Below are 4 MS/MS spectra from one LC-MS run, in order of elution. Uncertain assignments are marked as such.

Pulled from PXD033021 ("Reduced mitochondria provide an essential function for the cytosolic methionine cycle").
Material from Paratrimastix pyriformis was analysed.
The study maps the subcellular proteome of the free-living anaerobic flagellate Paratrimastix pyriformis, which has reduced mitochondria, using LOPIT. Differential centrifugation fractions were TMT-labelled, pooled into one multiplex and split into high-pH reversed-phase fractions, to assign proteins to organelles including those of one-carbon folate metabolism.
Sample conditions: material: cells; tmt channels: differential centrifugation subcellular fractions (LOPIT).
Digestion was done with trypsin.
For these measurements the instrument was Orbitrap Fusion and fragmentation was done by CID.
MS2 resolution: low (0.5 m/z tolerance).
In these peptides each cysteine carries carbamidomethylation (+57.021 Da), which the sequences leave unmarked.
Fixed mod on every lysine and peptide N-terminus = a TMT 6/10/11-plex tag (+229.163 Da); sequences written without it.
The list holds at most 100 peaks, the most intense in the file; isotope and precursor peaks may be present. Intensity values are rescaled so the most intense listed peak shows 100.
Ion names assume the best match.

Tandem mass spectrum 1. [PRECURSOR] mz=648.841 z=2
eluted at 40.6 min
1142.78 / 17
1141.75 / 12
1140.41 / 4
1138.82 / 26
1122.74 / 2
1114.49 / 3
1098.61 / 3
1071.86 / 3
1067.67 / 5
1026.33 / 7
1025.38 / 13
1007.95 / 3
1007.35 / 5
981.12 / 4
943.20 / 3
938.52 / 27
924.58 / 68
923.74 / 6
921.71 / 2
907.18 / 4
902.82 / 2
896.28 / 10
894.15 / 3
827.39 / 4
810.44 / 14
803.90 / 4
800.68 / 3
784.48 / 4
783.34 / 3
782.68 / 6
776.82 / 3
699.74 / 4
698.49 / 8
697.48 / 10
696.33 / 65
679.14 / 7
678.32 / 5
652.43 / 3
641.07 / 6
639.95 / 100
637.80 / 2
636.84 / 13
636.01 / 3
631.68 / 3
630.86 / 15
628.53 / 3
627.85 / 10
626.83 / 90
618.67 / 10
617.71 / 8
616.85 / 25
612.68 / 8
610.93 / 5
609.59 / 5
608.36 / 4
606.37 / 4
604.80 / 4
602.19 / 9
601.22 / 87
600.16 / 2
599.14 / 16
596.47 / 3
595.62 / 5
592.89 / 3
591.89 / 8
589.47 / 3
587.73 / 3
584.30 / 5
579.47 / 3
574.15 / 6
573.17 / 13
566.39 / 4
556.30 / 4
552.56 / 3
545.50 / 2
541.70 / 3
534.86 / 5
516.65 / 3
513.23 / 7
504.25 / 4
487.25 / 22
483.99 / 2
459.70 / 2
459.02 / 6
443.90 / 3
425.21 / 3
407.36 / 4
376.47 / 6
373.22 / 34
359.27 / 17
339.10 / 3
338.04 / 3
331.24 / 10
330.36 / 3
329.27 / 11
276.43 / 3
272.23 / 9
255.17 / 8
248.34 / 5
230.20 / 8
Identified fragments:
m/z 255.17: y(2)-NH3
m/z 272.23: y(2)
m/z 331.24: a(1)
m/z 359.27: b(1)
m/z 373.22: y(3)
m/z 487.25: b(2)
m/z 573.17: a(3)
m/z 584.30: b(3)-NH3
m/z 599.14: y(5)
m/z 600.16: y(5) isotope
m/z 601.22: b(3)
m/z 602.19: b(3) isotope
m/z 639.95: p-H2O^2+
m/z 678.32: y(6)-H2O
m/z 696.33: y(6)
m/z 697.48: y(6) isotope
m/z 810.44: y(7)
m/z 924.58: b(6)
m/z 938.52: y(8)
m/z 1025.38: b(7)
m/z 1026.33: b(7) isotope
Best match: Q[+0.9840]QNPPETPR
Chance of being right: 99%

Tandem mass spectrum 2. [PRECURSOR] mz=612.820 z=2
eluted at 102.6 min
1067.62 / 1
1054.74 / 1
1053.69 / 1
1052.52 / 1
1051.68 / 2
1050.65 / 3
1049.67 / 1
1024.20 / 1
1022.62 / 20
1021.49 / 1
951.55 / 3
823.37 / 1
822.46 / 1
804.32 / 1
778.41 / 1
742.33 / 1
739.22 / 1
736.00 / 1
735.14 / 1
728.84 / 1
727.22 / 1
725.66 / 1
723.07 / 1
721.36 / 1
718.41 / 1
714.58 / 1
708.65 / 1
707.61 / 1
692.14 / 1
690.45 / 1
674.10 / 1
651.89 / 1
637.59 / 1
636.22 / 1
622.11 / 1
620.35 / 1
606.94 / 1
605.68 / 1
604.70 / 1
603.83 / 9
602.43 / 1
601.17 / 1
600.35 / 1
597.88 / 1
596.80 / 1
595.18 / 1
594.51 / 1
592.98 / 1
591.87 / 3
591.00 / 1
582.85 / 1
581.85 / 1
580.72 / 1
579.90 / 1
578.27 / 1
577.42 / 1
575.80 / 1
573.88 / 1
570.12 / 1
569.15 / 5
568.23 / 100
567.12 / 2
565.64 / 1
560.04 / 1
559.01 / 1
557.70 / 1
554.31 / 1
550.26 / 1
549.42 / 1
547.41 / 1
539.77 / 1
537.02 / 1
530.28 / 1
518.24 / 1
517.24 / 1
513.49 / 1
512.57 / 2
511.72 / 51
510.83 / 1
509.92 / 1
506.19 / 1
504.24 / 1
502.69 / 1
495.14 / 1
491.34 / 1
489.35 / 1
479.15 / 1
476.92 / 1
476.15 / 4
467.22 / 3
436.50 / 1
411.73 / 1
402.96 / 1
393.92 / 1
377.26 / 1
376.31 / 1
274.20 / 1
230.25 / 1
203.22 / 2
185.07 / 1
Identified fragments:
m/z 603.83: p-H2O^2+
m/z 951.55: b(6)
m/z 1022.62: b(7)
Best match: FENTTEALA
Chance of being right: 80%
Alternative assignments: none of these (confidence 20%)

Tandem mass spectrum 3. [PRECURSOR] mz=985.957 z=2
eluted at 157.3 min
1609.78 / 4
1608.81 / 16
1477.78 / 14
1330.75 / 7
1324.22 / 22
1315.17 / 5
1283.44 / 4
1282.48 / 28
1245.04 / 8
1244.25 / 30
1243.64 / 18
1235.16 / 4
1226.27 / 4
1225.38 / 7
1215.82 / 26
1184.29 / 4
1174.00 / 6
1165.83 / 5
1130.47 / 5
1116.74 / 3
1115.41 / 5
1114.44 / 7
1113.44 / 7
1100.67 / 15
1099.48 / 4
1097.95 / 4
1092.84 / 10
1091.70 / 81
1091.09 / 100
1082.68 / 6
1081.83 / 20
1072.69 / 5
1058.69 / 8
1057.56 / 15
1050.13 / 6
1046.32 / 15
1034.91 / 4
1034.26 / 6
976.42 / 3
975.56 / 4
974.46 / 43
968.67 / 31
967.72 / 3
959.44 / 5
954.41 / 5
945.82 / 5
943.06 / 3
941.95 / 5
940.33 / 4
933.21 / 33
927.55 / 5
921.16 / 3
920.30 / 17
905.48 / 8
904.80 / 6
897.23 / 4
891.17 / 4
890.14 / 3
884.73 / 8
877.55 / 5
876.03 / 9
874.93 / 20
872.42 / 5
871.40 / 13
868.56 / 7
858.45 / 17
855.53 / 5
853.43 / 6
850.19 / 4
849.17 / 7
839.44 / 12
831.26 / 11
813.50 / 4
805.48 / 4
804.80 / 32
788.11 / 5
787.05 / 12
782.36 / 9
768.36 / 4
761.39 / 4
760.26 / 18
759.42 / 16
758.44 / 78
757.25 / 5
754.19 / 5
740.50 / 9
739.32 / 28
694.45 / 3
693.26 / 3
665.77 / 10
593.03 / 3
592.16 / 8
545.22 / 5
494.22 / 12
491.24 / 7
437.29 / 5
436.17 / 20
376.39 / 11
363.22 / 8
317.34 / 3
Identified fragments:
m/z 317.34: b(1)
m/z 363.22: y(3)
m/z 494.22: y(4)
m/z 739.32: y(6)-NH3
m/z 740.50: y(6)-NH3 isotope
m/z 853.43: y(7)-H2O
m/z 858.45: b(6)
m/z 871.40: y(7)
m/z 872.42: y(7) isotope
m/z 1072.69: a(8)
m/z 1100.67: b(8)
m/z 1113.44: y(9)
m/z 1114.44: y(9) isotope
m/z 1215.82: b(9)
m/z 1330.75: b(10)
m/z 1477.78: b(11)
m/z 1608.81: b(12)
m/z 1609.78: b(12) isotope
Best match: SVENQAELDDFMCAL
Chance of being right: 90%

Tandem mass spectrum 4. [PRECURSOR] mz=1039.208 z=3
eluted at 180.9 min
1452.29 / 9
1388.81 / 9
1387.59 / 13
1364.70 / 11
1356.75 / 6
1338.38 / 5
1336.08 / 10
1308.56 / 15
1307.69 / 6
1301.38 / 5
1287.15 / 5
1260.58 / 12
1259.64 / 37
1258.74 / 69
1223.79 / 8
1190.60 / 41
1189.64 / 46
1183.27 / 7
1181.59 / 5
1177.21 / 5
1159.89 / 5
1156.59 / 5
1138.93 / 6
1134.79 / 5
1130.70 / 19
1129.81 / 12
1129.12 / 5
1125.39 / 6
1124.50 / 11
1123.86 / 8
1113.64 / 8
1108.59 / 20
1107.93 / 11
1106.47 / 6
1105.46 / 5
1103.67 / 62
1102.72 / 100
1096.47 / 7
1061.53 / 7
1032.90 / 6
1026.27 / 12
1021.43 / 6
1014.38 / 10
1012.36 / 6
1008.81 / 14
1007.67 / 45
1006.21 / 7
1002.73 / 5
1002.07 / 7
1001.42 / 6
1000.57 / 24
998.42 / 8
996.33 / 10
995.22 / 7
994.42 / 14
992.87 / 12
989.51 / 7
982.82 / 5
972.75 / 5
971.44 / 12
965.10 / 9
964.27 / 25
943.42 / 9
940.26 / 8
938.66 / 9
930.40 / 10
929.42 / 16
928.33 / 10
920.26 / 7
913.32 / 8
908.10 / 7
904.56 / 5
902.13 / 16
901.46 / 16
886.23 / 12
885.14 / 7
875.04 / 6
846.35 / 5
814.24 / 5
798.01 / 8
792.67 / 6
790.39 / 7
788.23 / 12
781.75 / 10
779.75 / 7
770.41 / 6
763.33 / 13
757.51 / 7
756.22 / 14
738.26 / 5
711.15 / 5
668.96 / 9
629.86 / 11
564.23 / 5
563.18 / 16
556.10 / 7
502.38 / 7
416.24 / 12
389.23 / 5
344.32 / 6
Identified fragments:
m/z 389.23: y(3)
m/z 416.24: b(2)
m/z 502.38: y(4)
m/z 563.18: b(3)
m/z 564.23: b(3) isotope
m/z 763.33: y(6)
m/z 770.41: b(5)-H2O
m/z 788.23: b(5)
m/z 901.46: b(6)
m/z 929.42: y(16)^2+
m/z 964.27: b(15)^2+
m/z 994.42: y(17)^2+
m/z 1000.57: b(7)
m/z 1001.42: b(7) isotope
m/z 1007.67: b(16)^2+
m/z 1102.72: y(9)
m/z 1103.67: y(9) isotope
m/z 1107.93: y(19)^2+
m/z 1129.81: b(8)
m/z 1177.21: b(19)^2+
m/z 1189.64: y(10)
m/z 1190.60: y(10) isotope
m/z 1258.74: b(9)
m/z 1259.64: b(9) isotope
m/z 1307.69: b(21)^2+
m/z 1364.70: b(22)^2+
Best match: SVFPQIVEEPDLDDLSPEINFIVDR
Chance of being right: 99%